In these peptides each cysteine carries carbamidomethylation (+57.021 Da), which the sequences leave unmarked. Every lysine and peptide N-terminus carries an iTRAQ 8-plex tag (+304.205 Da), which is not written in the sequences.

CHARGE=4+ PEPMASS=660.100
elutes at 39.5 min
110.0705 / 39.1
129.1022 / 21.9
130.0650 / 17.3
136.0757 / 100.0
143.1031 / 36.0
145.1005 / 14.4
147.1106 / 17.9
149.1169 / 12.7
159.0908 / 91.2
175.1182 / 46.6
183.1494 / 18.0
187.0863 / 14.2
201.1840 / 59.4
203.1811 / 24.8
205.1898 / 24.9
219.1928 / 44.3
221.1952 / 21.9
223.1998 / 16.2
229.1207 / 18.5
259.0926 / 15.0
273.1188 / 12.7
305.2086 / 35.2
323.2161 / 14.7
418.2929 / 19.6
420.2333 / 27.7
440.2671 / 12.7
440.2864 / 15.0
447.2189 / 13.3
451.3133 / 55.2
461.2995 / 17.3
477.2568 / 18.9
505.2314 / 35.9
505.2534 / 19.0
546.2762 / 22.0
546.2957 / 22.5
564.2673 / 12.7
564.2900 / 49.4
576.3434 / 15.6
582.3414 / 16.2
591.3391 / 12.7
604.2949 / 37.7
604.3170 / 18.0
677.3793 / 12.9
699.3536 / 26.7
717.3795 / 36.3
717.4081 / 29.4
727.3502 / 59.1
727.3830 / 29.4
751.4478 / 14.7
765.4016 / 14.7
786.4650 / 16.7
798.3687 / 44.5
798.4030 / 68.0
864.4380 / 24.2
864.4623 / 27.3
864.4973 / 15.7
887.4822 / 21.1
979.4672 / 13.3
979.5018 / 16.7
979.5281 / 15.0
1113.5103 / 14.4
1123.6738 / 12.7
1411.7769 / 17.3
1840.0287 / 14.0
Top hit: DGSYAWEIKDFLVSQDR
Probability correct: 0.99
Mods: only the fixed ones
Elemental formula: C105[13C]14H181N29[15N]2O36
Theoretical neutral mass: 2636.3696 Da
Share of listed intensity explained: 45%
Cleavages seen: 13 of 16
Source protein: LRP chaperone MESD (MESD, A0ABI7ZV12)
Location: 160-176
Neutral mass: 2636.371 Da
Peaks accounted for:
- 136.08: immonium Y
- 159.09: immonium W
- 175.12: y1
- 273.12: y2-NH3
- 305.21: cleaved tag
- 420.23: b1
- 477.26: b2
- 505.23: y4
- 546.28: b3-H2O
- 564.29: b3
- 604.29: y5
- 699.35: a4
- 717.38: y6
- 727.35: b4
- 798.40: b5
- 864.46: y7
- 887.48: b10++
- 979.47: y8
- 1113.51: b7
- 1411.78: y9

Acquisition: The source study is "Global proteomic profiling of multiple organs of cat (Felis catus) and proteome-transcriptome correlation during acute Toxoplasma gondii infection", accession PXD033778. Derived from Felis catus. Experimental condition: time: 7 days post-infection. Enzyme: trypsin. Instrument used: TripleTOF 5600.